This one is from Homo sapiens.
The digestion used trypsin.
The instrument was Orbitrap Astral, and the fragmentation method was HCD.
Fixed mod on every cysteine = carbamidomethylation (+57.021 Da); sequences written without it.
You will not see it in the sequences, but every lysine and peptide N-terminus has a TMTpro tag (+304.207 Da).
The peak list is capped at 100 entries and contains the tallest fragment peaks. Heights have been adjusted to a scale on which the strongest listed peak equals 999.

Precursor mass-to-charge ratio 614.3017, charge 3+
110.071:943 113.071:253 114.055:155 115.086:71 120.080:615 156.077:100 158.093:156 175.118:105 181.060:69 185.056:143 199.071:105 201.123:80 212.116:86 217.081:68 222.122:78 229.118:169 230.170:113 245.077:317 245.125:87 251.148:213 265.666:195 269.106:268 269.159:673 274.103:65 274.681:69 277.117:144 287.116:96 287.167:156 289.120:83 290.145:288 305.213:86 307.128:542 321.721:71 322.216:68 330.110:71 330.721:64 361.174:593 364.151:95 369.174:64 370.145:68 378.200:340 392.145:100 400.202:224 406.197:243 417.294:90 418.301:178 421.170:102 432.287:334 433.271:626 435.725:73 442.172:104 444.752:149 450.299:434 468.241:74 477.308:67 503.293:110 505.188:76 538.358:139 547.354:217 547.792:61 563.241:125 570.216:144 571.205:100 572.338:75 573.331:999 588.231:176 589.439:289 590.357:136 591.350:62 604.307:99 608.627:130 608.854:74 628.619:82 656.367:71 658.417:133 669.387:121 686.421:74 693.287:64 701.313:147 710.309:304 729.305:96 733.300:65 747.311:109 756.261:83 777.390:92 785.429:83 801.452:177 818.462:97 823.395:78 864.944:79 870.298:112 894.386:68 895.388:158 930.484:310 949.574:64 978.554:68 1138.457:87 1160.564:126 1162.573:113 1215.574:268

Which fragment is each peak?
269.159 → y2
400.202 → y3
747.311 → y6
894.386 → y7
1138.457 → y9
433.271 → b1
590.357 → b2
818.462 → b4
547.792 → b6(2+)
251.148 → y2-H2O
729.305 → y6-H2O
572.338 → b2-H2O
573.331 → b2-NH3
287.167 → b2-NH3(2+)
686.421 → b3-NH3
801.452 → b4-NH3
930.484 → b5-NH3
608.627 → precursor-NH3(3+)
364.151 → internal FES
392.145 → internal DEF
110.071 → Imm-H
120.080 → Imm-F
305.213 → intact tag

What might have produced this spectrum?
QR(cit)IDEFESMMHL
Estimated confidence: 90%
Close rivals: n/a

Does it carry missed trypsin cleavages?
Missed cleavages: none.

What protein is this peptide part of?
Ermin (ERMN, Q8TAM6), residues 273 to 284.